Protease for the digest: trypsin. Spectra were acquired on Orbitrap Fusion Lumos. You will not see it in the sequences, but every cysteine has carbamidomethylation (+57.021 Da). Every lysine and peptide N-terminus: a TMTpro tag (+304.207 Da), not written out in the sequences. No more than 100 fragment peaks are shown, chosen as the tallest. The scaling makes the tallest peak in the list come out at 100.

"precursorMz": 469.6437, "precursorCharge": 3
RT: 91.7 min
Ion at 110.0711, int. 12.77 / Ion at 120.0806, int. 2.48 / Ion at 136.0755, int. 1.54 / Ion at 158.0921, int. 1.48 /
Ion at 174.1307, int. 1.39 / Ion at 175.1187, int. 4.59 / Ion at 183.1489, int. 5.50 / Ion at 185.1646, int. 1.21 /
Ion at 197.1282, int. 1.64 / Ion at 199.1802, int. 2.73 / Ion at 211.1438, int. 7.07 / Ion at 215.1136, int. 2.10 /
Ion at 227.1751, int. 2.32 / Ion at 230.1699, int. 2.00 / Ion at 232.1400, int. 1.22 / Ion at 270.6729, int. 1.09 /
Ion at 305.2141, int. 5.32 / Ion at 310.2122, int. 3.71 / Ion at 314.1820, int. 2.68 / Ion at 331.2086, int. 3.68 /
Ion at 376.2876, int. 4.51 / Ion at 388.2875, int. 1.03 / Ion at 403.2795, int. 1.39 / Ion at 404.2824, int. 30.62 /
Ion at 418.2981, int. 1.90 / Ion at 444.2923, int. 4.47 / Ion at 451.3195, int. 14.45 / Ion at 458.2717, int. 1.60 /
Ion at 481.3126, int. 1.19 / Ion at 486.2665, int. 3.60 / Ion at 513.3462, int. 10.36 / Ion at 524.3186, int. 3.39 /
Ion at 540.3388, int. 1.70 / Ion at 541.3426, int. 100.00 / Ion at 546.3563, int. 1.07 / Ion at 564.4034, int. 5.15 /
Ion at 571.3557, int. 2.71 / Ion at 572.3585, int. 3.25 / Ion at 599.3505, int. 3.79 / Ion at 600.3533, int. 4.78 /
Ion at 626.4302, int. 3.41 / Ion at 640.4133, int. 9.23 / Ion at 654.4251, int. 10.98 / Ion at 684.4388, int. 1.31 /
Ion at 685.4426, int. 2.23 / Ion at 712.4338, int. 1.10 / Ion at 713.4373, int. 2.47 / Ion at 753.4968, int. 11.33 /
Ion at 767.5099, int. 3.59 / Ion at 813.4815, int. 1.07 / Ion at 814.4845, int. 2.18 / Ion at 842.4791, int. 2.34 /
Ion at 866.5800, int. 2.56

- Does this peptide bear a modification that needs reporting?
  None.

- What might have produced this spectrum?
  #1 VHILVPLVGR (0.99)

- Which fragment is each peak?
  110.07: imm(H); 158.09: y1-NH3; 175.12: y1; 183.15: int(PL-CO); 197.13: int(VP); 199.18: int(IL-CO); 211.14: int(PL); 215.11: y2-NH3; 227.18: int(IL); 232.14: y2; 305.21: tag ion; 310.21: int(LVP); 314.18: y3-NH3; 331.21: y3; 376.29: a1; 404.28: b1; 444.29: y4; 513.35: a2; 524.32: y5-NH3; 541.34: b2; 626.43: a3; 640.41: y6; 654.43: b3; 753.50: y7; 767.51: b4; 866.58: b5

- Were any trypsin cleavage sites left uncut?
  It has none.

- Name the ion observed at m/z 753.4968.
  Identity of m/z 753.4968: y7 - the last 7 residues (LVPLVGR), charge 1+.

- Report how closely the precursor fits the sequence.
  The mass error is -0.1 ppm, as the calculated m/z is 469.6437.